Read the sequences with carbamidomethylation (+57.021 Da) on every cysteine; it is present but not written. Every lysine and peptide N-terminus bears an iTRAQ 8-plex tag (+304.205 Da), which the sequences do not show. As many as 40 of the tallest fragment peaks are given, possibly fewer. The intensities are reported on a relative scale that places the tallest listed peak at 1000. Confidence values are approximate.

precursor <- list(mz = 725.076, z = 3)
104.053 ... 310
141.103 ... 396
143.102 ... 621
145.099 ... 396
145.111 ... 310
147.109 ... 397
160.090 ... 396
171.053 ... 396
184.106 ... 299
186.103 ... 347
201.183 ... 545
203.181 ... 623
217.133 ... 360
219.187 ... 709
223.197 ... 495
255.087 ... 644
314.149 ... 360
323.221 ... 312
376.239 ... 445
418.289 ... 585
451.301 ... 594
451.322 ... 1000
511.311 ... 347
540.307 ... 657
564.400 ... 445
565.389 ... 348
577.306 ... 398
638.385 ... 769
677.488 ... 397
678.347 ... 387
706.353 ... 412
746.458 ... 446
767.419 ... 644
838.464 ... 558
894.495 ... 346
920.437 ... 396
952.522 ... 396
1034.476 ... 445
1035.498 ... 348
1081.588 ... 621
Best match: AYVEANQMLGDLIK - near certain
Mods: only the fixed ones
Bond coverage: 7 of 13
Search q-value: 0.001
Observed mass: 2172.206 Da
Order taken from the database: A1-V3, Q7-D11
Labelled peaks: 104.053 = imm M; 314.149 = int(ANQ); 451.322 = y1; 511.311 = a2; 564.400 = y2; 638.385 = b3; 677.488 = y3; 767.419 = b4; 838.464 = b5; 952.522 = b6

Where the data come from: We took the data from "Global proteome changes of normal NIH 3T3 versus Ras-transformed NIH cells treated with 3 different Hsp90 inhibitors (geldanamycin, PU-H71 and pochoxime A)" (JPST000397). In terms of species, the sample is from Mus musculus. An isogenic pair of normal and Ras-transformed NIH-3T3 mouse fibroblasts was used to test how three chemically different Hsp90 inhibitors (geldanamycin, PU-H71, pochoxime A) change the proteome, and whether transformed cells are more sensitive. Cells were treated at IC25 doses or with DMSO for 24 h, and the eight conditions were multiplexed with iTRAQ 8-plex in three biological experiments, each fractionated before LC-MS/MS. Experimental condition: material: cultured fibroblast cells; time: 24 h treatment; medium: DMEM with 10% fetal bovine serum; mixed in run: normal NIH-3T3 and Ras-transformed NIH-3T3 cells treated with vehicle (DMSO), geldanamycin, PU-H71 or pochoxime A. Digestion protease: trypsin. The peptides were measured on TripleTOF 5600.